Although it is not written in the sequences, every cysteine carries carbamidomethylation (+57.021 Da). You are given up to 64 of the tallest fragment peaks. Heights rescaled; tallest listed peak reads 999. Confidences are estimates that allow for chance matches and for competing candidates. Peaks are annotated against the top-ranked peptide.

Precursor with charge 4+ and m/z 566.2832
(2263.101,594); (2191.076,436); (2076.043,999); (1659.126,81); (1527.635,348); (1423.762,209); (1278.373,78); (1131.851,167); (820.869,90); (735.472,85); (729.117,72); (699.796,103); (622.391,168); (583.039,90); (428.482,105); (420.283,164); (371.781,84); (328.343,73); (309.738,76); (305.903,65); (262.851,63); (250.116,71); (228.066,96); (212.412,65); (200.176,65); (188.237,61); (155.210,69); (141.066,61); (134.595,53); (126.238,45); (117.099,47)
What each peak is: y(5)+ at 622.391, y(6)+ at 735.472, y(12)+ at 1423.762, y(17)+ at 2076.043, y(18)+ at 2191.076, b(13)+ at 1527.635
Ranked matches:
- ADLEM[Oxidation]QIESLTEELAYLKK and a sodium ion in place of a proton (+21.982 Da), position not fixed by the fragments (30%)
- other (70%)
Neutral mass: 2261.104 Da

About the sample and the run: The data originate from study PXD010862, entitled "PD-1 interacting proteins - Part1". The sample analysed here came from Mus musculus. The sample: material: CD4+ effector T cells; extract: Strep-Tactin affinity purification of PD-1 complexes. Protease: trypsin. The spectra were recorded on Orbitrap Fusion Lumos. Charge deconvolution was applied to those fragments whose charge was readable.